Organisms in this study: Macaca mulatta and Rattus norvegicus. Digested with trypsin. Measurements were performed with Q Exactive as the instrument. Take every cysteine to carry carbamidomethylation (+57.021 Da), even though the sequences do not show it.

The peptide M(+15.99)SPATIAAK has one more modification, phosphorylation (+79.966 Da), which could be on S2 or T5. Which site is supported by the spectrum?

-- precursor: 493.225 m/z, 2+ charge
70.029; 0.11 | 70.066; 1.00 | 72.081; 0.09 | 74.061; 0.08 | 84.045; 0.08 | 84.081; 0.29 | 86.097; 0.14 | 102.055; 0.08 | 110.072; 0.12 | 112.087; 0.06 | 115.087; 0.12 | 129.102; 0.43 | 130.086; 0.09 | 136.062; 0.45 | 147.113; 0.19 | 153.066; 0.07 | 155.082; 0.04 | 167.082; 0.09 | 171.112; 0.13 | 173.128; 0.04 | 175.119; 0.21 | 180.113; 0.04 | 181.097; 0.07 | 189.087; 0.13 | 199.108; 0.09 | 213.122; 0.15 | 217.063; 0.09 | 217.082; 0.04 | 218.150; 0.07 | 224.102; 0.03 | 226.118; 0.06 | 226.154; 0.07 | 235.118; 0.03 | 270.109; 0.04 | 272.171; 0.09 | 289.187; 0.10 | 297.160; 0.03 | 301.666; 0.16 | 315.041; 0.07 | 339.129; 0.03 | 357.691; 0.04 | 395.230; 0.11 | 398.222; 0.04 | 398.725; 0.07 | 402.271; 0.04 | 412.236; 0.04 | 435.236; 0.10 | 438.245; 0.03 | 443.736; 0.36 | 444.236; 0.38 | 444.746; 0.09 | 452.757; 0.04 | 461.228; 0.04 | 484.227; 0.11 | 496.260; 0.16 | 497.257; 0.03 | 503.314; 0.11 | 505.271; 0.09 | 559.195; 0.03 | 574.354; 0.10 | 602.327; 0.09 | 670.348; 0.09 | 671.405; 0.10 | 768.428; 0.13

Judged by y5+ at 503.314, y6+ at 574.354 and y7+ at 671.405, the fit is to S2 and not to T5. S2 is the modified position, so the peptide reads M(+15.99)S(+79.97)PATIAAK.

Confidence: 0.99
Annotation: {"70.066": "imm. P", "74.061": "imm. T", "84.081": "imm. K-NH3", "86.097": "imm. L/I", "129.102": "y1-H2O+", "130.086": "y1-NH3+", "147.113": "y1+", "217.063": "b2-H3PO4+", "218.150": "y2+", "289.187": "y3+", "315.041": "b2+", "402.271": "y4+", "444.236": "precursor-H3PO4++", "461.228": "precursor-CH4SO++", "503.314": "y5+", "574.354": "y6+", "671.405": "y7+"}